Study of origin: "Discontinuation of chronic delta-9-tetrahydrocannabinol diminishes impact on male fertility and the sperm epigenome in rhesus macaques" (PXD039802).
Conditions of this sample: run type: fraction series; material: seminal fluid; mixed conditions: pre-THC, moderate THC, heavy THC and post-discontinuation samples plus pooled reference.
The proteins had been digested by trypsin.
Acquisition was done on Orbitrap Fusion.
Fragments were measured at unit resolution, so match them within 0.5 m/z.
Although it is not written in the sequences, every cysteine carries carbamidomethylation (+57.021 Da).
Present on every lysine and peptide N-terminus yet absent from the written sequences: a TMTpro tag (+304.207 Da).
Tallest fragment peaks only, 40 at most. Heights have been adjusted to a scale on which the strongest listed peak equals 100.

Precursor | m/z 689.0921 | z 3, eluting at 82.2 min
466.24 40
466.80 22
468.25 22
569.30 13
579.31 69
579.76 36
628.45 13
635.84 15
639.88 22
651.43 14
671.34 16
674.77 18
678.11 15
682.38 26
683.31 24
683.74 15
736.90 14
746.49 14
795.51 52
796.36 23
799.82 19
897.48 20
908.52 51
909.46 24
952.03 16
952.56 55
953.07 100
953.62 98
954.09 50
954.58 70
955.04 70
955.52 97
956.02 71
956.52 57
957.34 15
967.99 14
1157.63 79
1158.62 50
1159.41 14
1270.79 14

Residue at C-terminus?
Residue: arginine (R).

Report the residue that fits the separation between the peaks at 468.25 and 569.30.
The spacing of 101.05 matches threonine (T), whose residue mass is 101.05.

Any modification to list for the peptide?
No modification to report.

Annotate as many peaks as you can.
* 466.24 = y5++
* 1157.63 = y7 +PE
* 579.31 = y7++
* 1270.79 = y8 +I
* 635.84 = y8++
* 799.82 = y11++ +TII
* 468.25 = b1 +Y
* 569.30 = b2 +T
* 682.38 = b3 +I
* 795.51 = b4 +I
* 908.52 = b5 +I
* 897.48 = b10++
* 796.36 = b4 M+1
* 909.46 = b5 M+1
* 1158.62 = y7 M+1

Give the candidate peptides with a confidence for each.
* YTIIIPENLKPR	0.99

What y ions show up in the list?
y5, y7, y8 and y11.

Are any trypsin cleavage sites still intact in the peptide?
There are none.